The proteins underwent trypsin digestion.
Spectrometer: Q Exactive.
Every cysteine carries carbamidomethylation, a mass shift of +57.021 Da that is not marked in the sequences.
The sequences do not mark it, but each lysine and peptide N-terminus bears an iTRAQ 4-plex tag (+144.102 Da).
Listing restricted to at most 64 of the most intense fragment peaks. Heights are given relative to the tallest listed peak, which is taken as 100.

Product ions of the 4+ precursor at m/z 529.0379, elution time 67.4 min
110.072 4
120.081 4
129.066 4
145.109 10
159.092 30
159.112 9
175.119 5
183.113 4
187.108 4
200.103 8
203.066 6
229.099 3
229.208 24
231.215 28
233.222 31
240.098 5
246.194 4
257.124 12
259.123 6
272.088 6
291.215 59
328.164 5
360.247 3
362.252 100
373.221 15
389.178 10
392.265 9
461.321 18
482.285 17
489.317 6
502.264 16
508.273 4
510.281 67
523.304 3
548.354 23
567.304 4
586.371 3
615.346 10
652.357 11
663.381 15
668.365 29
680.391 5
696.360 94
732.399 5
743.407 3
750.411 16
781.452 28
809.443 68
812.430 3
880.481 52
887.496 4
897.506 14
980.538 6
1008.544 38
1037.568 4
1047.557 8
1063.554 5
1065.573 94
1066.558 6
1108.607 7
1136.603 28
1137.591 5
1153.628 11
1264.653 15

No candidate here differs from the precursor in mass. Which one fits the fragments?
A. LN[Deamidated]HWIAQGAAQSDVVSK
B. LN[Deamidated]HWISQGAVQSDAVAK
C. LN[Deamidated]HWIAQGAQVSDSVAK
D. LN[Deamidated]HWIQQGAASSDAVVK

C. How many b and y ions does each candidate match? 9 for A, 7 for B, 14 for C and 7 for D.

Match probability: 0.98
Ion assignments: Imm-H (110.072), internal GA (129.066), whole tag (145.109), Imm-W (159.092), internal VS-CO (159.112), internal VS (187.108), internal AQ (200.103), internal SD (203.066), internal AQG (257.124), y1 (291.215), internal AQGA (328.164), y2 (362.252), b2 (373.221), y3 (461.321), a3 (482.285), b3 (510.281), y4 (548.354), y5 (663.381), a4 (668.365), b4 (696.360), y6-H2O (732.399), y6 (750.411), a5 (781.452), b5 (809.443), b6 (880.481), b7 (1008.544), b8-H2O (1047.557), a9 (1108.607), b9 (1136.603), b10 (1264.653)